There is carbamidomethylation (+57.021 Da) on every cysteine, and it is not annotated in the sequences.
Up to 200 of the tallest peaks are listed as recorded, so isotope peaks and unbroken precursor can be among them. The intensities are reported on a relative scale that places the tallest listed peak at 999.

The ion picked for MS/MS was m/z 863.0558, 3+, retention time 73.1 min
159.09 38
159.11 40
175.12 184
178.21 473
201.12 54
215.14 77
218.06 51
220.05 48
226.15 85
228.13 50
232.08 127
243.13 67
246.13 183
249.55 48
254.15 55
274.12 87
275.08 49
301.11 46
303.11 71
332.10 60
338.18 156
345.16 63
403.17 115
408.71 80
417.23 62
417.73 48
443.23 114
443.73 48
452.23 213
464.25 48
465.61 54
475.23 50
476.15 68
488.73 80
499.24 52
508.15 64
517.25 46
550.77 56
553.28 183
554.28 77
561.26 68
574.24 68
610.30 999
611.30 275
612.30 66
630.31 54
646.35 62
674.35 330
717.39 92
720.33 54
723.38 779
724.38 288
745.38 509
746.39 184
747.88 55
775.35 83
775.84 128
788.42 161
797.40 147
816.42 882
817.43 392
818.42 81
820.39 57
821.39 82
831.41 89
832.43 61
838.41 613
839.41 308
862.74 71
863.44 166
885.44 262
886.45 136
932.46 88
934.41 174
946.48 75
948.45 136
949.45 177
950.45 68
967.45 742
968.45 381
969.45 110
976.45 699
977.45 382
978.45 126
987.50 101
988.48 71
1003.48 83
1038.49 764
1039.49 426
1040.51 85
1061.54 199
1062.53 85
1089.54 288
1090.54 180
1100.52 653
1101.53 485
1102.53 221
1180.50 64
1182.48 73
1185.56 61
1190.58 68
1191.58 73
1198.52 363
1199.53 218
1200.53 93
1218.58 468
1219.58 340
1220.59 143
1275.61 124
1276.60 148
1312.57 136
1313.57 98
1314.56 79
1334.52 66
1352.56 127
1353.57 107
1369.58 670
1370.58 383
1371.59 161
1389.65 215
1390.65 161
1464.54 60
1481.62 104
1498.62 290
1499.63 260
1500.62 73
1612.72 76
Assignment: TSRDTLAACLEGNCAEDLGTNYR
P(correct): 0.99
Mods: only the fixed ones
Error: +0.7 ppm
Cleavages seen: 18 of 22
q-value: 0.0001
Precursor neutral mass: 2586.146 Da
Peaks accounted for:
175.12 y1
215.14 int TL
232.08 int AC
243.13 int LE
246.13 int CL-28
274.12 int CL
275.08 int NC
301.11 int EGN
303.11 int AAC
332.10 int GNC
338.18 y2
403.17 int CLE
408.71 b8(2+)
452.23 y3
488.73 b9(2+)
553.28 y4
554.28 y4 13C
561.26 b5
610.30 y5
611.30 y5 13C
612.30 y5 13C2
646.35 a6
674.35 b6
717.39 a7
723.38 y6
724.38 y6 13C
745.38 b7
746.39 b7 13C
775.35 b14(2+)
775.84 b14(2+) 13C
788.42 a8
816.42 b8
817.43 b8 13C
820.39 y7-18
821.39 y7-17
838.41 y7
839.41 y7 13C
949.45 y8-18
950.45 y8-18 13C
967.45 y8
968.45 y8 13C
969.45 y8 13C2
976.45 b9
977.45 b9 13C
978.45 b9 13C2
1038.49 y9
1039.49 y9 13C
1061.54 a10
1089.54 b10
1090.54 b10 13C
1180.50 y10-18
1190.58 a11
1191.58 a11 13C
1198.52 y10
1199.53 y10 13C
1200.53 y10 13C2
1218.58 b11
1219.58 b11 13C
1220.59 b11 13C2
1275.61 b12
1312.57 y11
1313.57 y11 13C
1352.56 y12-17
1353.57 y12-17 13C
1369.58 y12
1370.58 y12 13C
1371.59 y12 13C2
1389.65 b13
1390.65 b13 13C
1498.62 y13
1499.63 y13 13C
1500.62 y13 13C2

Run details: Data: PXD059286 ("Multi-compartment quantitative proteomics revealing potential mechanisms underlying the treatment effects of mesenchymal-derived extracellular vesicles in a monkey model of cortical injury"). This one is from Macaca mulatta. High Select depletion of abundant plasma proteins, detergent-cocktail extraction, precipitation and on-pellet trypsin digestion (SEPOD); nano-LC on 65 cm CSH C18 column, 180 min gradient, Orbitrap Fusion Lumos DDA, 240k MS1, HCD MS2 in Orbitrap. Sample details: material: depleted plasma; health: cortical injury of primary motor cortex; time: 14 days after injury (before second infusion). Digest: trypsin. Recorded with HCD fragmentation (instrument: Orbitrap Fusion Lumos).